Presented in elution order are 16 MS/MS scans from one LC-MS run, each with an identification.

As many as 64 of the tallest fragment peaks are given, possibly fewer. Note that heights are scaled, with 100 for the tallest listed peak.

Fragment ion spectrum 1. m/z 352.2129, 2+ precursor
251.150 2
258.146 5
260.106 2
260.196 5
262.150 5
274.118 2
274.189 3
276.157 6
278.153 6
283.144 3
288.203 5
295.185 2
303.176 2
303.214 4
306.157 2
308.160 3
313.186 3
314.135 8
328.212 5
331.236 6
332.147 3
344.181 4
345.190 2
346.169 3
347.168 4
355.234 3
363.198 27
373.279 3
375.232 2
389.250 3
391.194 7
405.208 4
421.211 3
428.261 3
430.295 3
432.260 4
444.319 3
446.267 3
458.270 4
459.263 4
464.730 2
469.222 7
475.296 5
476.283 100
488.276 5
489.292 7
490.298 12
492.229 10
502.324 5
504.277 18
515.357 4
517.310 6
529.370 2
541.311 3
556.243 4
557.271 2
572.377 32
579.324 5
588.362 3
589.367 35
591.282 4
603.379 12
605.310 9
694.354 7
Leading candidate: MGAILAK (90%)
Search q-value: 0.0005
Peaks accounted for:
  572.377 y6
  331.236 y3
  515.357 y5
  444.319 y4
  260.106 b3

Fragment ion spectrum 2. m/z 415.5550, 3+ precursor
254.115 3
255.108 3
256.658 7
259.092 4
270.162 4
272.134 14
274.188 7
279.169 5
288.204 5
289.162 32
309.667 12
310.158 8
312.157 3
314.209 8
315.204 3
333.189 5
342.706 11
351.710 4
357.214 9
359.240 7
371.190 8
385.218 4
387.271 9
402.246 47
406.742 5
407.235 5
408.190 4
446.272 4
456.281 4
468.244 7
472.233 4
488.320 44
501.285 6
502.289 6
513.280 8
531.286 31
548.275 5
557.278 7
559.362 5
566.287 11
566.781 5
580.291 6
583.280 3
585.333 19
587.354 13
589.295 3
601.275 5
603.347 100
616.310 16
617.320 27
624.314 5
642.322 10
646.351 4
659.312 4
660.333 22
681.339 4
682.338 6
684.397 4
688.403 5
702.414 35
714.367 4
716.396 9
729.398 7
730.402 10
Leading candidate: LKDVEEELNR (99%)
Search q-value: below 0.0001
Peaks accounted for:
  402.246 y3
  289.162 y2
  531.286 y4
  660.333 y5
  272.134 y2-NH3
  566.287 y9^2+
  642.322 y5-H2O
  357.214 b3
  513.280 y4-H2O
  557.278 y9-H2O^2+
  456.281 b4
  714.367 b6
  385.218 y3-NH3

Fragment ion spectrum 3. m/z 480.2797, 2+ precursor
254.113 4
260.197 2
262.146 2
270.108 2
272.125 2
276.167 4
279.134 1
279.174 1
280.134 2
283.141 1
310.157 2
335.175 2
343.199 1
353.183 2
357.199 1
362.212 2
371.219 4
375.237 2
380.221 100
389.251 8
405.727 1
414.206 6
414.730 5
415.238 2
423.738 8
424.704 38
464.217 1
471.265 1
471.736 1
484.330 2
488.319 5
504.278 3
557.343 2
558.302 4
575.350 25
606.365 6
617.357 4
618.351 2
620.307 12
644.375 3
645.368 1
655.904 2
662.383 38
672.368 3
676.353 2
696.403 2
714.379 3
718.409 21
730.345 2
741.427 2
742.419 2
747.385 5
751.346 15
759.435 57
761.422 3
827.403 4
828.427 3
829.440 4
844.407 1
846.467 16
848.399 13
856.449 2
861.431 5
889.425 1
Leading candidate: ISPSSVLTR (99%)
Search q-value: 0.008
Peaks accounted for:
  380.221 y7^2+
  759.435 y7
  662.383 y6
  575.350 y5
  846.467 y8
  423.738 y8^2+
  389.251 y3
  488.319 y4
  414.730 y8-H2O^2+
  371.219 y7-H2O^2+
  829.440 y8-NH3
  254.113 internal SPS-H2O
  276.167 y2
  644.375 y6-H2O
  272.125 internal SPS
  741.427 y7-H2O
  557.343 y5-H2O
  279.174 y5-H2O^2+
Probable second peptide in the scan: IPMGVEGMK (2+, m/z 481.24): y3 335.175, y4 464.217, y6 620.307, y7 751.346, y8 848.399

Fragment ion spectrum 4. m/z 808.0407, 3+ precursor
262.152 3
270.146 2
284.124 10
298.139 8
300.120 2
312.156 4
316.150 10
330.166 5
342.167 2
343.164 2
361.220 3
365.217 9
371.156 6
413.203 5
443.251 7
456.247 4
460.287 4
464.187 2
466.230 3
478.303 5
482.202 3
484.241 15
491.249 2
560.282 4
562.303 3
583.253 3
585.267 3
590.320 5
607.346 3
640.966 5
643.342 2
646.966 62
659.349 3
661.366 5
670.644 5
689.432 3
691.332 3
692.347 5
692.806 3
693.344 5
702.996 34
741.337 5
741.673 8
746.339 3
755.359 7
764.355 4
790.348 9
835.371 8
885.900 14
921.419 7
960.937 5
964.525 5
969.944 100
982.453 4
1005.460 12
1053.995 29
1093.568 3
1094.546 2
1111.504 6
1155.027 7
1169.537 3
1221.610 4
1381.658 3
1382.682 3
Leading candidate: ISDPAPATC[Carbamidomethyl]GAC[Carbamidomethyl]GAEGSMTKVVSR (99%)
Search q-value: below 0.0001
Peaks accounted for:
  969.944 y19^2+
  702.996 y21^3+
  1053.995 y21^2+
  484.241 b5
  885.900 y17^2+
  1005.460 y20^2+
  316.150 b3
  284.124 internal DPA
  298.139 b3-H2O
  741.673 y22^3+ iso1
  835.371 y16^2+
  1155.027 y23^2+
  755.359 y15^2+
  921.419 y18^2+
  1111.504 y22^2+
  371.156 internal SDPA
  960.937 y19-H2O^2+
  964.525 y9
  741.337 y22^3+
  413.203 b4
  1221.610 y12
  456.247 a5
  460.287 y4
  1093.568 y10
  466.230 b5-H2O
  691.332 y13^2+
  262.152 y2
  361.220 y3
  689.432 y6
  1381.658 y13
  300.120 internal SDP
  270.146 internal PAT

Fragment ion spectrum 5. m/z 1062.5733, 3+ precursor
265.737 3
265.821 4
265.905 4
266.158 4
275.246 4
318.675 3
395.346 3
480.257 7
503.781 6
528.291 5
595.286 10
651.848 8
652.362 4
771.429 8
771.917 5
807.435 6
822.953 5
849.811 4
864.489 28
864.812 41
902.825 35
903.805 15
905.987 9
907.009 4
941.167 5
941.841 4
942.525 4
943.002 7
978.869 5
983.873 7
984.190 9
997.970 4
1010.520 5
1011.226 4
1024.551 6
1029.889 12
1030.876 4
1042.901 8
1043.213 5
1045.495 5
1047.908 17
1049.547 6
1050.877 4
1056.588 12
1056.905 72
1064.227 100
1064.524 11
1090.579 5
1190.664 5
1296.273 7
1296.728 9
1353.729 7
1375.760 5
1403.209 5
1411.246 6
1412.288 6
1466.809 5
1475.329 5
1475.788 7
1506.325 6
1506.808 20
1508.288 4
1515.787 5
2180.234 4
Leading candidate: VHKDDVLGQLNRPATPAAPAQPAGPRPNAAR (90%)
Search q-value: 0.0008
Peaks accounted for:
  1056.905 precursor-NH3^3+
  1056.588 precursor-H2O^3+
  595.286 b5
  905.987 y19^2+
  771.429 y16^2+
  651.848 y13^2+
  1353.729 y27^2+
  480.257 b4
  1506.325 b30^2+
  1411.246 y28^2+
  503.781 y10^2+
  807.435 b7
  528.291 y5
  1375.760 b12
  1090.579 b21^2+
  822.953 b15^2+
  941.167 y28^3+
  942.525 b18^2+

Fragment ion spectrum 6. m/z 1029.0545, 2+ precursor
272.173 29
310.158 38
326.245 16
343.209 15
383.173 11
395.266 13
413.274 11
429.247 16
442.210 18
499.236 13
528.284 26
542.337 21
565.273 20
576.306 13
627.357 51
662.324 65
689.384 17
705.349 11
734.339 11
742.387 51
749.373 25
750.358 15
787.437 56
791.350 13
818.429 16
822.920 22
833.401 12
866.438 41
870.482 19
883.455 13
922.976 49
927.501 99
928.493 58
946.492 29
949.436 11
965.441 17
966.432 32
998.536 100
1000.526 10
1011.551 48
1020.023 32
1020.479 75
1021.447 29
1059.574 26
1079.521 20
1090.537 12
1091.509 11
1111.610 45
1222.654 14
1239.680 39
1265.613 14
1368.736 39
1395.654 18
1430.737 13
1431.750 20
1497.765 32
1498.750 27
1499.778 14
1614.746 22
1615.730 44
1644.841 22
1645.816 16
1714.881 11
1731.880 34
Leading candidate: VIISFEEQLAGKDVANAPR (99%)
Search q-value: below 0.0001
Peaks accounted for:
  998.536 y10
  927.501 y9
  928.493 b8-H2O
  742.387 y7
  627.357 y6
  922.976 y17^2+
  1111.610 y11
  866.438 y16^2+
  1239.680 y12
  1368.736 y13
  1731.880 y16
  1497.765 y14
  946.492 b8
  272.173 y2
  528.284 y5
  1059.574 b9
  749.373 y14^2+
  822.920 y15^2+
  1644.841 y15
  542.337 b5-H2O
  1431.750 b13 iso1
  870.482 y8
  689.384 b6
  326.245 b3
  818.429 b7
  343.209 y3
  1222.654 y12-NH3
  395.266 b4-H2O
  1430.737 b13
  1714.881 b16
  413.274 b4

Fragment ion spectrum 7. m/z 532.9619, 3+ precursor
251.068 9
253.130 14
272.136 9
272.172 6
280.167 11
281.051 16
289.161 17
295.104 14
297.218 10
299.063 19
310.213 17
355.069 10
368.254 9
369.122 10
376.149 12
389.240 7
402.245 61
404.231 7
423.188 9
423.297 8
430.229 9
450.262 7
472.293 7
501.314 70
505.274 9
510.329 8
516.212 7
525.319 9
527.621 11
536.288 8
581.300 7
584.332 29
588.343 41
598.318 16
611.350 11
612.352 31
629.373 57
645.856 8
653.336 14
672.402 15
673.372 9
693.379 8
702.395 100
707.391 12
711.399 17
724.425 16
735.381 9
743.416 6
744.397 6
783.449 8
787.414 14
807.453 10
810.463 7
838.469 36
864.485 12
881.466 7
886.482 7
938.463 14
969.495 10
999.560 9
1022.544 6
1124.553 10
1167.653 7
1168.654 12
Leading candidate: KSDVPALVNHFLEK (90%)
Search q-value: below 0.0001
Peaks accounted for:
  584.332 y10^2+
  711.399 b7
  598.318 b6
  787.414 y6
  999.560 y8
  430.229 b4
  673.372 y5
  693.379 b7-H2O
  886.482 y7
  389.240 y3
  810.463 b8
  1167.653 y10
  581.300 b6-NH3

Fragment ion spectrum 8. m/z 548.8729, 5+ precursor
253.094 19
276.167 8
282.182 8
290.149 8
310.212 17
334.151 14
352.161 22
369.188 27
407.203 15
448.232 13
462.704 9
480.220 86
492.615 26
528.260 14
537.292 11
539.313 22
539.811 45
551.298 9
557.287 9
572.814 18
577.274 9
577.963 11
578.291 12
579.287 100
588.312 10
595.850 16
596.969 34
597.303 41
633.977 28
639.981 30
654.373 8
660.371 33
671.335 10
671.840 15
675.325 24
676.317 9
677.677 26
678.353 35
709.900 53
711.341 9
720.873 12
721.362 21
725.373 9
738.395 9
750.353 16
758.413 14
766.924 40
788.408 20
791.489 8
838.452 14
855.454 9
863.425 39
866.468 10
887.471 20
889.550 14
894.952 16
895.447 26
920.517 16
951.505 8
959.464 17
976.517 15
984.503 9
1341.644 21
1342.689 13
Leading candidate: HDVQVMIEGPGHVPMHLIQENMTK (99%)
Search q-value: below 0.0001
Peaks accounted for:
  579.287 b5
  480.220 b4
  597.303 y16^3+ iso1
  863.425 y7
  596.969 y16^3+
  639.981 y17^3+
  677.677 y18^3+
  895.447 y16^2+ iso1
  352.161 b3
  721.362 y19^3+
  1341.644 y11
  253.094 b2
  959.464 y17^2+
  750.353 y6
  894.952 y16^2+
  976.517 y8
  671.840 y11^2+ iso1
  334.151 b3-H2O
  720.873 y12^2+
  577.963 y15^3+
  671.335 y11^2+
  557.287 y9^2+
  290.149 b5^2+

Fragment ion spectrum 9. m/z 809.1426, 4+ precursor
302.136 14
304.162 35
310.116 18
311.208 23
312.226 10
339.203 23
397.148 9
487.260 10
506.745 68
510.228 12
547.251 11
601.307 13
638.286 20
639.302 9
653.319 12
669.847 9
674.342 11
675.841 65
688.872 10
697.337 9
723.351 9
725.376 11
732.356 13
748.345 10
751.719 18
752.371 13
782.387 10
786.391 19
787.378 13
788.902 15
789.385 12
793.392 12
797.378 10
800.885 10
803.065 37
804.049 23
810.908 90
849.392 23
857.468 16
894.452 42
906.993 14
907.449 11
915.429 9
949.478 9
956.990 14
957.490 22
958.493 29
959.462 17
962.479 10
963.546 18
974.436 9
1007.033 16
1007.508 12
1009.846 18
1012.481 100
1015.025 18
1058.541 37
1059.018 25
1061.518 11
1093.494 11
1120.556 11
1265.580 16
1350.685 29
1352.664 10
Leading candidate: TAPGAYLSGFGNEFATEAVPGALPEGQNSPQR (90%)
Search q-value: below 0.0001
Peaks accounted for:
  1012.481 y9
  506.745 y9^2+
  675.841 y13^2+
  1350.685 y13
  339.203 internal PGAL
  786.391 y7
  1265.580 b13
  302.136 internal ATE
  601.307 y5
  725.376 y14^2+
  487.260 y4
  915.429 y8

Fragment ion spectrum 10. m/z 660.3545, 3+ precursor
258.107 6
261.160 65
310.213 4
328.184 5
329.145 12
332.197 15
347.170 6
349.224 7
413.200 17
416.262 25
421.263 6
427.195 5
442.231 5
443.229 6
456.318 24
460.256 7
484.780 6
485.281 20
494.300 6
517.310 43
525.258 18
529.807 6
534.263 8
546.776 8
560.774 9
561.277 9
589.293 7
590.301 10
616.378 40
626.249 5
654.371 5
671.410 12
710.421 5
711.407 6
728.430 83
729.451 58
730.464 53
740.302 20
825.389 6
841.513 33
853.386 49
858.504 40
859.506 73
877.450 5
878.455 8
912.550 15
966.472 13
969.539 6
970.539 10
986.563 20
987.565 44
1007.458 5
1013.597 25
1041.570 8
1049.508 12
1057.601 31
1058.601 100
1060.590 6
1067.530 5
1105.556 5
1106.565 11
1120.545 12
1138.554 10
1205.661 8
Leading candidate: MDIHENILTAIGNTPLVK (90%)
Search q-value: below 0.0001
Peaks accounted for:
  728.430 y7
  853.386 b7
  841.513 y8
  1013.597 y10
  456.318 y4
  740.302 b6
  525.258 b9-H2O^2+
  912.550 y9
  966.472 b8
  1049.508 b9-H2O
  1120.545 b10-H2O
  671.410 y6
  1138.554 b10
  561.277 b10-H2O^2+ iso1
  560.774 b10-H2O^2+
  534.263 b9^2+
  825.389 a7
  711.407 y7-NH3
  421.263 y8^2+
  427.195 b7^2+
  710.421 y7-H2O
  310.213 internal PLV
Probable second peptide in the scan: LFAQELVTGLAR (2+, m/z 659.38): b2 261.160, b3 332.197, y4 416.262, b4 460.256, y5 517.310, b5 589.293, y6 616.378, y8 858.504, y9 986.563, y10 1057.601

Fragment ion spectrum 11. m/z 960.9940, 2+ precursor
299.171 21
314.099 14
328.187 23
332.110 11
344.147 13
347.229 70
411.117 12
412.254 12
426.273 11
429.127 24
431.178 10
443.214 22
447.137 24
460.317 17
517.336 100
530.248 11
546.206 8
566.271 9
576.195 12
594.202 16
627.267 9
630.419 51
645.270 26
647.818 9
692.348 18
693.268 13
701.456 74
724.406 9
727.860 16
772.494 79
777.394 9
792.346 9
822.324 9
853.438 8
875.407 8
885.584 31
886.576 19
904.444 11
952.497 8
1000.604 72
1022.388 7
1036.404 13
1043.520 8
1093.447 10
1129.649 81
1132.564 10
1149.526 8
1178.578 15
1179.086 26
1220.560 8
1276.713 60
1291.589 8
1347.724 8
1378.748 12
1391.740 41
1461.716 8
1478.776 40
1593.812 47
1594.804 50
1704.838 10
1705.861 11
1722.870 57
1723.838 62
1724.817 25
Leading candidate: VVEDSDFEDLAALGIISK (99%)
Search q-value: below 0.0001
Peaks accounted for:
  517.336 y5
  1129.649 y11
  772.494 y8
  701.456 y7
  1000.604 y10
  347.229 y3
  1276.713 y12
  1722.870 y16
  630.419 y6
  1594.804 y15 iso1
  1593.812 y15
  1391.740 y13
  1478.776 y14
  885.584 y9
  645.270 b6
  447.137 internal EDSD
  328.187 b3
  443.214 b4
  460.317 y4
  314.099 internal EDS-H2O
  344.147 internal VED
  1036.404 b9
  530.248 b5
  332.110 internal EDS
  431.178 internal VEDS
  1704.838 y16-H2O
  792.346 b7
  627.267 b6-H2O
  952.497 precursor-NH3^2+
  1291.589 b12

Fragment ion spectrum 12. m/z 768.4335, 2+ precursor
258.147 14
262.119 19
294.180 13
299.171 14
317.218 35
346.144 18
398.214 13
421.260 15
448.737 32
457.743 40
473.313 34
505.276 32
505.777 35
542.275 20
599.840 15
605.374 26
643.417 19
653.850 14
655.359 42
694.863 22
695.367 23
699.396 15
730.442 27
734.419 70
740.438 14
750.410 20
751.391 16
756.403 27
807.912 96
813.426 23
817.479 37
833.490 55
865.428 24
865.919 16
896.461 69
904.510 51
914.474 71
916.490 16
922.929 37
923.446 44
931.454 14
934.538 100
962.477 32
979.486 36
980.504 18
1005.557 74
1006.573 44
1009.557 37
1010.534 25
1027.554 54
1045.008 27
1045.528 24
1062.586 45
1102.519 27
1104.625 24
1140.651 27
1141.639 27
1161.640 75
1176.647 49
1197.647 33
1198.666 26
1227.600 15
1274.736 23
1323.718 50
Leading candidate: LVFNQTVEALFVR (99%)
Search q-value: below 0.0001
Peaks accounted for:
  934.538 y8
  914.474 b8-NH3
  734.419 y6
  833.490 y7
  1323.718 y11
  1176.647 y10
  1062.586 y9
  605.374 y5
  421.260 y3
  653.850 y11-NH3^2+
Probable second peptide in the scan: HGIYALTGTIIGVTSSSAVGVAVK (3+, m/z 767.76): y3 317.218, y5 473.313, b5 542.275, y7 643.417, b6 655.359, b7 756.403, b8 813.426, y9 817.479, y10 904.510, y11 1005.557, b10 1027.554, y12 1104.625, b11 1140.651, y14 1274.736

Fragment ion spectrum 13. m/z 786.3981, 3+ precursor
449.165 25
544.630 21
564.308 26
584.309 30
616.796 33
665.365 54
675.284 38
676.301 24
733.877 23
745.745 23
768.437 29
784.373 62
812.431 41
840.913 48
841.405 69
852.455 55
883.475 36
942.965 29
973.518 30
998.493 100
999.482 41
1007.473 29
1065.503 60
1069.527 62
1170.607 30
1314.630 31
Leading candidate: LGEGQVLAGFAGSTADAFTLFER (90%)
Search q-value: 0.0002
Peaks accounted for:
  998.493 y8
  1069.527 y9
  665.365 y5
  812.431 y6
  883.475 y7
  1314.630 y12
  584.309 b6
  768.437 b8
  564.308 y4

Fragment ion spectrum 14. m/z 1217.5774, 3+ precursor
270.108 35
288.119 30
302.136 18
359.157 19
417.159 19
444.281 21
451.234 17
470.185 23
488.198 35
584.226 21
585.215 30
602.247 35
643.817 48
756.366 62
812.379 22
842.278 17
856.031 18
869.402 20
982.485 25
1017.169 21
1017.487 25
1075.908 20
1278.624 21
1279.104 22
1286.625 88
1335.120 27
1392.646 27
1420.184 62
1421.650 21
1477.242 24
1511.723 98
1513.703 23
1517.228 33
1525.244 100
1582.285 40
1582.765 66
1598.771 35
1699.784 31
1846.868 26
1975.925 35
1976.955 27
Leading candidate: ADTAENPLGLNGFEFVEFTSPQPEVMEHLFER (90%)
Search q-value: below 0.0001
Peaks accounted for:
  1525.244 y26^2+
  1511.723 y12
  1286.625 y10
  756.366 y12^2+
  1420.184 y24^2+
  643.817 y10^2+
  1582.285 y27^2+
  270.108 b3-H2O
  488.198 b5
  602.247 b6
  1975.925 y16
  1598.771 y13
  1699.784 y14
  585.215 b6-NH3
  288.119 b3
  1335.120 y22^2+
  1846.868 y15
  982.485 b10
  470.185 b5-H2O
  812.379 b8
  584.226 b6-H2O
  869.402 b9
  359.157 b4
  417.159 internal DTAE
  302.136 internal TAE
  451.234 y3

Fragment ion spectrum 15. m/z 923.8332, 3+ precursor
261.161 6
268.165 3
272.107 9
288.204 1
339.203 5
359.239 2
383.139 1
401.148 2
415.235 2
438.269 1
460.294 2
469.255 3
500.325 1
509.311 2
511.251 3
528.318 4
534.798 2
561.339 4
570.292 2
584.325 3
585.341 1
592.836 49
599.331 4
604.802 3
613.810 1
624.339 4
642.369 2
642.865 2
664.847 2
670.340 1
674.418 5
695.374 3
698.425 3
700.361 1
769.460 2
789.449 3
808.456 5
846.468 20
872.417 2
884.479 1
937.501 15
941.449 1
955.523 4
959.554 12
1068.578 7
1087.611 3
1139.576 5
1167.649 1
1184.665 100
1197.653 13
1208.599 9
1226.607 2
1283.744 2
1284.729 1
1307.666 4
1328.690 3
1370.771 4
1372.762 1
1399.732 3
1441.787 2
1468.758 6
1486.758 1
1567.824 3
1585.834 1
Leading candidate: FLPGIGLADALEMASVPQLGDITTAIR (99%)
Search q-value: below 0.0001
Peaks accounted for:
  1184.665 y11
  592.836 y11^2+
  846.468 y8
  1197.653 b12
  959.554 y9
  1468.758 b15-H2O
  261.161 b2
  339.203 internal PQL
  674.418 y6
  528.318 b5
  561.339 y5
  1370.771 y13
  624.339 internal PQLGDI
  955.523 b10
  789.449 y7
  584.325 y11-NH3^2+
  698.425 b7
  1328.690 b13
  1087.611 y10
  268.165 internal LPG
  1567.824 b16-H2O
  1399.732 b14
  511.251 internal PQLGD
  1283.744 y12
  460.294 y4
  509.311 internal PGIGLA
  359.239 y3
  769.460 b8
  1441.787 y14
  642.865 y12^2+ iso1
  642.369 y12^2+
  415.235 b4
  1585.834 b16
  288.204 y2
  884.479 b9
  1167.649 y11-NH3
  1486.758 b15
  438.269 internal VPQL
  500.325 a5
  585.341 b6

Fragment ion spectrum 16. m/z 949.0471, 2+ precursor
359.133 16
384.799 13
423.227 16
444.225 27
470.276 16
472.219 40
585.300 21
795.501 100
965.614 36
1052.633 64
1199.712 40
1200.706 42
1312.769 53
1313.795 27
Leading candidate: LDGWILFSGLPPEVILK (90%)
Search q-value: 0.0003
Peaks accounted for:
  795.501 y7
  1052.633 y10
  1312.769 y12
  1200.706 y11 iso1
  1199.712 y11
  472.219 b4
  965.614 y9
  444.225 a4
  585.300 b5
  423.227 internal PPEV
  359.133 internal DGW
  470.276 internal GWIL

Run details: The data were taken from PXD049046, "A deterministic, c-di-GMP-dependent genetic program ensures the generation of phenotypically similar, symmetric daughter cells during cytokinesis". The sample was taken from Myxococcus xanthus. The sample: material: cells; treatment: biotin 100 µM and cephalexin 35 µg/ml; time: 4 h; medium: 1% CTT liquid medium; extract: streptavidin enrichment of biotinylated proteins, on-bead tryptic digest. Protein cleavage by trypsin. Spectra were recorded on Orbitrap Exploris 480 using HCD fragmentation.